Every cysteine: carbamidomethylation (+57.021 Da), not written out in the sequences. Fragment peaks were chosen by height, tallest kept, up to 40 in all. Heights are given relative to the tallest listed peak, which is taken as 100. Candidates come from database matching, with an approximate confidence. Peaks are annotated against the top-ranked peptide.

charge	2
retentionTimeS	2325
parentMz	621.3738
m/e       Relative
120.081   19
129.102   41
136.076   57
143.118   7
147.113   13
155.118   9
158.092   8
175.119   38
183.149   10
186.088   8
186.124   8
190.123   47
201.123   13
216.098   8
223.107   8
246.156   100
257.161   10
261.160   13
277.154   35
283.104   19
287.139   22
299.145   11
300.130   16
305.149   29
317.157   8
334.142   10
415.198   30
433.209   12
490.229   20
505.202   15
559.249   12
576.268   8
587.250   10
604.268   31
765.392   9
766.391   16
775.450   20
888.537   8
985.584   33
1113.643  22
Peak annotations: 158.092 -> y1-NH3; 175.119 -> y1; 186.124 -> b2; 257.161 -> b3; 775.450 -> y7; 888.537 -> y8; 985.584 -> y9; 1113.643 -> y11
Putative IDs:
  KGAPIGVMVTLR, probability 0.99
Mods: none
Elemental formula: C55H100N16O14S
Monoisotopic mass: 1240.7326 Da
Error: +0.4 ppm
Matched intensity: 18%
Cleavages seen: 6 of 11
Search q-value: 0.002
Measured neutral mass: 1240.733 Da
Residues the ladder does not order: G6-L11

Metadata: Conditions of this sample: organism: Metallosphaera javensis and Candidatus Micrarchaeota ARM-1; material: whole cells; treatment: co-culture with symbiont ARM-1. Enzymatic digestion was performed using trypsin. Note that the data were acquired on Orbitrap Exploris 480 with HCD fragmentation.